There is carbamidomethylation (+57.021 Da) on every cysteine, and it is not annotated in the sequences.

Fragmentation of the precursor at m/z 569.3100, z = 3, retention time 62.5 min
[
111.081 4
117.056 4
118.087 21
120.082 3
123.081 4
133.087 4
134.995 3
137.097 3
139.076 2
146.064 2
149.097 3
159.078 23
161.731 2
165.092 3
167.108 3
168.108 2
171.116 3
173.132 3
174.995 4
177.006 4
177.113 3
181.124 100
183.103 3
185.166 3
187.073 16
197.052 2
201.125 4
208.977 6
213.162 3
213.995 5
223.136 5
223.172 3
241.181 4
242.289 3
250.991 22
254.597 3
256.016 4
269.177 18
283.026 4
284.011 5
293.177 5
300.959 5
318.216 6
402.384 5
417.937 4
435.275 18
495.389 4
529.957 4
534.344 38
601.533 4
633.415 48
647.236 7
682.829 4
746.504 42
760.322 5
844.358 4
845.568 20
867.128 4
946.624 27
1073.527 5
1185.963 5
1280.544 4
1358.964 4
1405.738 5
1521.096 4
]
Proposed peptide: DAGSSDNITVIVVFLR
Confidence in the match: very strong
Formula: C75H124N20O25
Calculated mass: 1704.9046 Da
Matched intensity: 46%
Cleavages seen: 8 of 15
From protein: Protein phosphatase 1E (PPM1E, Q8WY54)
Location: 474-489
Residues the ladder does not order: D1-A2, G3-N7, F14-R16
Assignments: 633.42 = y5, 746.50 = y6, 534.34 = y4, 946.62 = y8, 159.08 = a2, 845.57 = y7, 435.28 = y3, 187.07 = b2, 647.24 = b7, 1073.53 = b11, 760.32 = b8, 844.36 = b9-NH3, 201.13 = TV internal, 185.17 = VI-CO internal, 213.16 = VI internal, 120.08 = imm. F, 173.13 = TV-CO internal

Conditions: The biological source of the sample is Homo sapiens. Proteins were digested with trypsin. MS2 fragmentation method: HCD.